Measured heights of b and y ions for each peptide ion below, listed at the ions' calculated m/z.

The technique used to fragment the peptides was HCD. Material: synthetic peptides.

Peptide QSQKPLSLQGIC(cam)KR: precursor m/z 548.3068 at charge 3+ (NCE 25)
```text
381.208; 17 = y6++
437.750; 17 = y7++
463.245; 17 = y3
586.334; 100 = y10++
633.350; 100 = y5
650.382; 33 = y11++
714.411; 33 = y12++
757.927; 33 = y13++
761.409; 50 = y6
```

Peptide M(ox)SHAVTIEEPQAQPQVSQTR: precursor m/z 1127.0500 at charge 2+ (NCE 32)
```text
175.119; 2 = y1
372.134; 20 = b3
443.171; 42 = b4
491.257; 9 = y4
542.239; 33 = b5
590.326; 6 = y5
643.287; 14 = b6
756.371; 10 = b7
815.437; 55 = y7
885.413; 11 = b8
943.496; 14 = y8
1010.016; 15 = y18++
1014.456; 22 = b9
1239.644; 100 = y11
1368.687; 22 = y12
1438.663; 3 = b13
1497.729; 37 = y13
1610.813; 25 = y14
1711.861; 45 = y15
1810.929; 16 = y16
1881.966; 10 = y17
```

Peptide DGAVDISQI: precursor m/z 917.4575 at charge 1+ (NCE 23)
```text
244.093; 12 = b3
260.160; 10 = y2
343.161; 14 = b4
347.193; 17 = y3
458.188; 53 = b5
460.277; 10 = y4
571.272; 100 = b6
575.304; 16 = y5
658.304; 41 = b7
674.372; 9 = y6
786.363; 41 = b8
```

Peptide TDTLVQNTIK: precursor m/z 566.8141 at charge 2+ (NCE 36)
```text
147.113; 25 = y1
217.082; 88 = b2
260.197; 12 = y2
318.130; 40 = b3
351.711; 1 = y6++
361.245; 17 = y3
431.214; 5 = b4
475.287; 32 = y4
603.346; 50 = y5
702.414; 100 = y6
815.499; 33 = y7
916.546; 29 = y8
1031.573; 4 = y9
```

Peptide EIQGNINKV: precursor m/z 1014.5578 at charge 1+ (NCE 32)
```text
246.181; 25 = y2
360.224; 70 = y3
371.193; 48 = b3
473.308; 38 = y4
542.257; 100 = b5
587.351; 24 = y5
644.373; 89 = y6
655.341; 88 = b6
772.431; 47 = y7
```

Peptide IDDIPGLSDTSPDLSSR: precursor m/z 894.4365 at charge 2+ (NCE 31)
```text
175.119; 2 = y1
229.118; 11 = b2
262.151; 2 = y2
344.145; 100 = b3
349.183; 6 = y3
457.229; 4 = b4
462.267; 20 = y4
577.294; 1 = y5
611.304; 4 = b6
666.326; 81 = y13++
674.347; 19 = y6
722.868; 2 = y14++
761.379; 12 = y7
862.427; 26 = y8
977.453; 13 = y9
1064.485; 35 = y10
1177.570; 6 = y11
1234.591; 16 = y12
1331.644; 94 = y13
```

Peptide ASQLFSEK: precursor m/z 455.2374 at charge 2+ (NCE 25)
```text
147.113; 9 = y1
159.076; 40 = b2
255.632; 2 = y4++
276.155; 6 = y2
287.135; 21 = b3
363.187; 38 = y3
376.203; 21 = y6++
400.219; 10 = b4
419.719; 25 = y7++
510.256; 71 = y4
547.287; 2 = b5
623.340; 100 = y5
751.398; 66 = y6
838.430; 27 = y7
```

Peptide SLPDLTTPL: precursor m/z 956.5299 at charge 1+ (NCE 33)
```text
201.123; 19 = b2
229.155; 100 = y2
298.176; 50 = b3
330.202; 34 = y3
413.203; 28 = b4
526.287; 18 = b5
627.335; 9 = b6
728.383; 4 = b7
756.414; 12 = y7
```

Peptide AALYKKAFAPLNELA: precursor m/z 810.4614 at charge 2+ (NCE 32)
```text
143.081; 30 = b2
203.139; 26 = y2
256.166; 100 = b3
332.182; 3 = y3
419.229; 22 = b4
446.225; 4 = y4
482.784; 3 = b9++
531.311; 6 = b10++
547.324; 9 = b5
559.309; 3 = y5
587.853; 15 = b11++
601.351; 2 = y11++
644.874; 31 = b12++
656.361; 43 = y6
675.419; 13 = b6
682.882; 2 = y12++
709.396; 86 = b13++
727.398; 13 = y7
739.424; 2 = y13++
746.456; 23 = b7
765.938; 14 = b14++
893.524; 27 = b8
964.561; 72 = b9
1061.614; 4 = b10
1073.599; 7 = y10
1174.698; 16 = b11
1201.694; 7 = y11
1288.741; 7 = b12
1364.757; 5 = y12
1417.784; 6 = b13
```

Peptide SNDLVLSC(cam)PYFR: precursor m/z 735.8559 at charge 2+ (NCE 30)
```text
175.119; 7 = y1
202.082; 15 = b2
317.109; 80 = b3
322.187; 3 = y2
430.193; 29 = b4
485.251; 2 = y3
529.262; 11 = b5
582.303; 20 = y4
742.334; 20 = y5
829.366; 55 = y6
942.450; 100 = y7
1041.519; 44 = y8
1154.603; 8 = y9
1269.630; 6 = y10
```

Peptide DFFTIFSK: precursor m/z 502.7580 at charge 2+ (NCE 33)
```text
147.113; 17 = y1
234.145; 42 = y2
263.103; 34 = b2
381.213; 70 = y3
410.171; 3 = b3
494.297; 28 = y4
595.345; 60 = y5
742.413; 100 = y6
```

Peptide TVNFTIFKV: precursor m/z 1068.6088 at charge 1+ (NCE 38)
```text
201.123; 67 = b2
246.181; 37 = y2
315.166; 100 = b3
393.250; 14 = y3
462.235; 25 = b4
506.334; 3 = y4
563.282; 9 = b5
607.381; 4 = y5
```